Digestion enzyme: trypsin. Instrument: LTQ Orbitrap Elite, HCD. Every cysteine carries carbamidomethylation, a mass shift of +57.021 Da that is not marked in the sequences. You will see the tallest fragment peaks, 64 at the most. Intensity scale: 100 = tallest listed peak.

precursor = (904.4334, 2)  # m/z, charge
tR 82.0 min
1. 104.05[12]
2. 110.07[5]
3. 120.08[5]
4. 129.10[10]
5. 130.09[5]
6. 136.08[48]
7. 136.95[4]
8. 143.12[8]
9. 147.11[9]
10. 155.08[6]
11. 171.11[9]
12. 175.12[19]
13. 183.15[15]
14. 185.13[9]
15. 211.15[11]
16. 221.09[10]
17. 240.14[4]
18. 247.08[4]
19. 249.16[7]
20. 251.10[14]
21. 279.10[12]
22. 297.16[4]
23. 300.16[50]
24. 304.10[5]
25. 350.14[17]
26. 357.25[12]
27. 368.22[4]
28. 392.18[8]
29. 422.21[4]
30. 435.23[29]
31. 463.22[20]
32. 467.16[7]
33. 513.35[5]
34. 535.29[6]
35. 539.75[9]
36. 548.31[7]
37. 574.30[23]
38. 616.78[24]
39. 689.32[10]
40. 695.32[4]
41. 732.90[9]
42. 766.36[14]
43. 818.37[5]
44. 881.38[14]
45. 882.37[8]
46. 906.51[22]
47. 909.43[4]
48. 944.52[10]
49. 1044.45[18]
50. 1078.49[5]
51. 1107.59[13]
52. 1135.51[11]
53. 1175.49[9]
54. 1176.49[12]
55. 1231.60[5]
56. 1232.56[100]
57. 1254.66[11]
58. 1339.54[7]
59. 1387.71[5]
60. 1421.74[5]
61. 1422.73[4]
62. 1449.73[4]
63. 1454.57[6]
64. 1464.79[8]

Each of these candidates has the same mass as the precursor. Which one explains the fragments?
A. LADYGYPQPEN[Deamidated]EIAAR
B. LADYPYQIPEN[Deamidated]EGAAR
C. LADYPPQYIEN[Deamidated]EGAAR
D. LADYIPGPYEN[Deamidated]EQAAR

Option: D; peptide: LADYIPGPYEN[Deamidated]EQAAR. b and y ions that find a matching peak: 4 for A, 4 for B, 4 for C and 12 for D.

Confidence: almost certain, 98%
Ion assignments: 1232.56 is y11+, 300.16 is b3+, 136.08 is imm. Y, 435.23 is a4+, 616.78 is y11++, 574.30 is y5+, 463.22 is b4+, 175.12 is y1+, 350.14 is int(ADY), 183.15 is int(IP-CO), 251.10 is int(DY-CO), 279.10 is int(DY), 1135.51 is y10+, 211.15 is int(IP), 689.32 is y6+, 539.75 is y9++, 185.13 is b2+, 392.18 is int(DYI), 155.08 is int(PG), 1078.49 is y9+, 818.37 is y7+